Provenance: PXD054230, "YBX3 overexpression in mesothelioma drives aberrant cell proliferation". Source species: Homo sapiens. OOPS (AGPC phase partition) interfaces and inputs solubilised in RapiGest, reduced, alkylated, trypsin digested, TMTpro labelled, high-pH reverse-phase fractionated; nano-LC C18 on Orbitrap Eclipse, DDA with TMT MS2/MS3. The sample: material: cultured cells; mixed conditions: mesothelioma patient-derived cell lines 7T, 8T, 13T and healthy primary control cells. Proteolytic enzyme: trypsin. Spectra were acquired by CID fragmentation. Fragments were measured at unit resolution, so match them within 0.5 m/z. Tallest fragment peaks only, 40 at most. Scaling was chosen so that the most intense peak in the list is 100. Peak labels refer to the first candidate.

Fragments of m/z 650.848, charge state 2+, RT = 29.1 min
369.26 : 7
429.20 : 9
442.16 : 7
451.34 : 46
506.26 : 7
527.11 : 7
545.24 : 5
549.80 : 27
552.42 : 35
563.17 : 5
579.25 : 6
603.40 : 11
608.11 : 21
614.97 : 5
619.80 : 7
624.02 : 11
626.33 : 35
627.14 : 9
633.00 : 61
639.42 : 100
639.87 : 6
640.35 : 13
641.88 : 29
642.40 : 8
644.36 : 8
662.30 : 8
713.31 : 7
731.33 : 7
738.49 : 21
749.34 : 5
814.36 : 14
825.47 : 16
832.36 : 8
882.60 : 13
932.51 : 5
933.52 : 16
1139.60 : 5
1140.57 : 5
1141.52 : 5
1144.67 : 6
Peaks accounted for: 451.34 is y1 +K[TMTpro] | 552.42 is y2 +T | 639.42 is y3 +S | 738.49 is y4 +V | 825.47 is y5 +S | 882.60 is y6 +G | 506.26 is y7(2+) +E | 549.80 is y8(2+) +S | 563.17 is b6 | 662.30 is b7 +V | 749.34 is b8 +S | 545.24 is b6-H2O | 644.36 is b7-H2O | 731.33 is b8-H2O | 832.36 is b9-H2O | 641.88 is precursor-H2O(2+)
Top candidate: TTSEGSVSTK[TMTpro] [99%]
Formula: C47[13C]7H94N12[15N]2O22
Theoretical neutral mass: 1299.6843 Da
Matched intensity: 54%
Bonds covered: 8 of 9
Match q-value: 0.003
Organism: Homo sapiens